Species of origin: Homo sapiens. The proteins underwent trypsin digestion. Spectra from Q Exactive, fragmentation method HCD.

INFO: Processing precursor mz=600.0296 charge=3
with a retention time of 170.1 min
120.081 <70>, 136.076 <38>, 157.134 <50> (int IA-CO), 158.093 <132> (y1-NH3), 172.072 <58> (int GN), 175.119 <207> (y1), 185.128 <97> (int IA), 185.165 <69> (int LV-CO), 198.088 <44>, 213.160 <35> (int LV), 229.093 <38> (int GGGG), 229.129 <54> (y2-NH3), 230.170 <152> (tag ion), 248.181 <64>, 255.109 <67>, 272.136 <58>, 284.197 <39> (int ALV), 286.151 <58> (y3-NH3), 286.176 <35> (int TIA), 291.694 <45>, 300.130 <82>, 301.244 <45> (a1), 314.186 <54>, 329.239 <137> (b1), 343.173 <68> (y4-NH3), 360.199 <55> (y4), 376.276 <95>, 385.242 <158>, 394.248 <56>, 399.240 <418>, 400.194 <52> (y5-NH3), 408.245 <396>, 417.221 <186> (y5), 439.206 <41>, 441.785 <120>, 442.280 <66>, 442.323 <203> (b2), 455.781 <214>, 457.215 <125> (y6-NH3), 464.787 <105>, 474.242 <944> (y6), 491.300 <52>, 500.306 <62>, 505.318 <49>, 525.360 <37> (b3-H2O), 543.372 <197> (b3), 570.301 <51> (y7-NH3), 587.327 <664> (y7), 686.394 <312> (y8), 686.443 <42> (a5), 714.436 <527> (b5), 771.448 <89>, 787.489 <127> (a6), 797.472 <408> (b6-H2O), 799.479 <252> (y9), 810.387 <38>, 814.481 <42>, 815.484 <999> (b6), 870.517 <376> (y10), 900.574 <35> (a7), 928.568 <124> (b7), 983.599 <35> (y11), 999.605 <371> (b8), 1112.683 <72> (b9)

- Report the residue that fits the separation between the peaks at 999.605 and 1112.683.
  The gap amounts to 113.078; the matching residue is leucine or isoleucine (L/I) at residue mass 113.084.

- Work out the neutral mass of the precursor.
  1797.067 Da, calculated as (m/z − 1.00728) × 3.

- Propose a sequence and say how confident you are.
  (tmt)-VLTGNTIALVLGGGGAR
Certainty: very strong, 99%

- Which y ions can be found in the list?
  y1, y4, y5, y6, y7, y8, y9, y10 and y11.

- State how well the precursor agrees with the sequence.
  The calculated value is m/z 600.0298, and the resulting error is -0.3 ppm.

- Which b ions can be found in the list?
  b1, b2, b3, b5, b6, b7, b8 and b9.

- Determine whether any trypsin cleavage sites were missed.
  No, none.